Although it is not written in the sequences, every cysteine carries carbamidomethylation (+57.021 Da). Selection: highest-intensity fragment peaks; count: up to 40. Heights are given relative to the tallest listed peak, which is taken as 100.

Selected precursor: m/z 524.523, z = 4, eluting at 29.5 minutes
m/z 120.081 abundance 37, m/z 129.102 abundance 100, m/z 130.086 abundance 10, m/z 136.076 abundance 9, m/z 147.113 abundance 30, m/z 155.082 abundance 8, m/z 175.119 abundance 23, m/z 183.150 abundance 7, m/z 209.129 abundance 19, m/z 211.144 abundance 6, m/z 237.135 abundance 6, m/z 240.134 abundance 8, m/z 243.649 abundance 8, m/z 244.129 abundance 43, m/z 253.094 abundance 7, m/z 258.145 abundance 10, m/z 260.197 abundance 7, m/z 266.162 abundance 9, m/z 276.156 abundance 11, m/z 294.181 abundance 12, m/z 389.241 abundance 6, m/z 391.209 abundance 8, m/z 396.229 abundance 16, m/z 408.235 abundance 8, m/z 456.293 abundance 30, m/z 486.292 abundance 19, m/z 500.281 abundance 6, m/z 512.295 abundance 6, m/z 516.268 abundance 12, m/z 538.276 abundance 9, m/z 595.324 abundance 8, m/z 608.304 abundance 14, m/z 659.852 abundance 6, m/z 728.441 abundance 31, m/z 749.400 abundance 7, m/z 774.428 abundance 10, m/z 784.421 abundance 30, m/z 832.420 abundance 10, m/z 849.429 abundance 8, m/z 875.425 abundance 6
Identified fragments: y1 +K = 147.113, y2 +E = 276.156, y3 +L = 389.241, y4 +P = 486.292, y4^2 = 243.649, y7 +PSN = 784.421, b3 +(+43.01)-KVH = 408.235, y1-18 = 129.102, y1-17 = 130.086, y2-18 = 258.145, b3-17 = 391.209, b4-17 = 538.276, imm. F = 120.081
Likeliest peptide: (+43.01)-KVHFFTQDHKPSNPLEK (high)
PTMs: carbamylation on the N-terminus
Chemical formula: C95H143N27O27
From protein: Protein phosphatase 1A (PPM1A, P35813)
Species: Homo sapiens

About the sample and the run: This sample is of Homo sapiens origin. The protease used was trypsin. Fragment ions were generated by HCD.